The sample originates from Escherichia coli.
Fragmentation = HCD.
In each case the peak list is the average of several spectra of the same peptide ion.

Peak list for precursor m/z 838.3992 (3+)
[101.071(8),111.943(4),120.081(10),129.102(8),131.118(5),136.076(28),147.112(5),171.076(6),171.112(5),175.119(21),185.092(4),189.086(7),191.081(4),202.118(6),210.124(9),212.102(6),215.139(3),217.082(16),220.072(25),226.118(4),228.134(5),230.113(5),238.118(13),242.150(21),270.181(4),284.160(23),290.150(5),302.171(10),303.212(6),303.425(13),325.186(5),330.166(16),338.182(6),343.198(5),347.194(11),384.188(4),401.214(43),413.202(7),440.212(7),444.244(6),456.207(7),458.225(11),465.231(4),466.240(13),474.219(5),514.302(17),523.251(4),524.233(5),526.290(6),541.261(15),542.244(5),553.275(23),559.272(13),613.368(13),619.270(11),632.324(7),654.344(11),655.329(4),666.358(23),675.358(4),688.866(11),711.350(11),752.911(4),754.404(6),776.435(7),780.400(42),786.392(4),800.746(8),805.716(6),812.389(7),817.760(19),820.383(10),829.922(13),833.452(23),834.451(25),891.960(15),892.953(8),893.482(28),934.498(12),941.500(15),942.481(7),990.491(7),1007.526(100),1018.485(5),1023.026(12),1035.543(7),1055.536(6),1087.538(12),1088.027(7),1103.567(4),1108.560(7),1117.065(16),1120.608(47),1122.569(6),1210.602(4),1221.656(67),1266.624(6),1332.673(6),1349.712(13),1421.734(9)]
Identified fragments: y1 +R (175.119), y3 +PE (401.214), y4 +I (514.302), y5 +V (613.368), y6 +Y (776.435), y7 +G (833.452), y8 +T (934.498), y9 +T (1035.543), y10 +S (1122.569), y12 +GS (1266.624), b2 +ST (189.086), b3 +L (302.171), b4 +Y (465.231), y3-NH3 (384.188), y10-NH3 2+ (553.275), b2-H2O (171.076), b3-H2O (284.160), Q immonium (101.071), F immonium (120.081), Y immonium (136.076)
Possible peptides:
1. STLYAGDYFQTGSSTTGYVIPER (99%)
Modified residues: none
Cleavages seen: 13 of 22
Order not shown by the fragments: S1-T2, A5-T11, G12-S13, P21-E22